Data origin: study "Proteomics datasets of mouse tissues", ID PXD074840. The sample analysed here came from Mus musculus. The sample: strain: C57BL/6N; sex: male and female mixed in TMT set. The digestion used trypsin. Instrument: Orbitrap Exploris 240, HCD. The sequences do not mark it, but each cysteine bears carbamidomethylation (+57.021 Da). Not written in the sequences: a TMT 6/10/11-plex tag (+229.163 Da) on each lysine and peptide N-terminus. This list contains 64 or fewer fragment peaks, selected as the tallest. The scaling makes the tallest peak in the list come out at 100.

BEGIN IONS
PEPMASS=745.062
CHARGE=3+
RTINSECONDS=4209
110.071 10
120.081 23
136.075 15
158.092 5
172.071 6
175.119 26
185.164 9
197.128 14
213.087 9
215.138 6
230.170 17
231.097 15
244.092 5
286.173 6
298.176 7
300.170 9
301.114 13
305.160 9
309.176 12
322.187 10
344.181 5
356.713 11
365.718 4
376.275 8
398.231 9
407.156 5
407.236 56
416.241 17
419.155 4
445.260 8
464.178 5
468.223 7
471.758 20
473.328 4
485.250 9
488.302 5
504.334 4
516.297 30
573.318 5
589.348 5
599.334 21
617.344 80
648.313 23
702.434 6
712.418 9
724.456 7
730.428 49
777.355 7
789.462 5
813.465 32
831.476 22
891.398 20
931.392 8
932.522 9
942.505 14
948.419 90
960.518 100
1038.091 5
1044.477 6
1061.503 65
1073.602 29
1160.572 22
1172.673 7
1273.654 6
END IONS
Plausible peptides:
#1 TNATITELVIGNEYYFR - near certain, 99%
Modifications: only the fixed ones
Formula: C99[13C]4H158N23[15N]O31
Theoretical neutral mass: 2232.1629 Da
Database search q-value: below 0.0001
Protein match: Myosin-binding protein C, slow-type (Mybpc1, A0A571BEN1)
Position in protein: 957-973
Protein's organism: Mus musculus
Observed mass: 2232.164 Da
Residues whose order the peaks leave open: T1-N2
Explained peaks: 175.119 y1+ +R, 322.187 y2+ +F, 485.250 y3+ +Y, 648.313 y4+ +Y, 777.355 y5+ +E, 891.398 y6+ +N, 948.419 y7+ +G, 1061.503 y8+ +I, 1160.572 y9+ +V, 1273.654 y10+ +L, 445.260 b2+ +TN, 516.297 b3+ +A, 617.344 b4+ +T, 730.428 b5+ +I, 831.476 b6+ +T, 960.518 b7+ +E, 1073.602 b8+ +L, 1172.673 b9+ +V, 158.092 y1-NH3+, 305.160 y2-NH3+, 468.223 y3-NH3+, 931.392 y7-NH3+, 1044.477 y8-NH3+, 599.334 b4-H2O+, 712.418 b5-H2O+, 813.465 b6-H2O+, 942.505 b7-H2O+, 488.302 a3+, 589.348 a4+, 702.434 a5+, 932.522 a7+, 172.071 internal GN, 197.128 internal TI-H2O, 213.087 internal TE-H2O, 215.138 internal TI, 231.097 internal TE, 244.092 internal NE, 286.173 internal ATI, 301.114 internal GNE, 344.181 internal ITE, 407.156 internal NEY, 464.178 internal GNEY, 120.081 immonium F, 136.075 immonium Y, 230.170 intact tag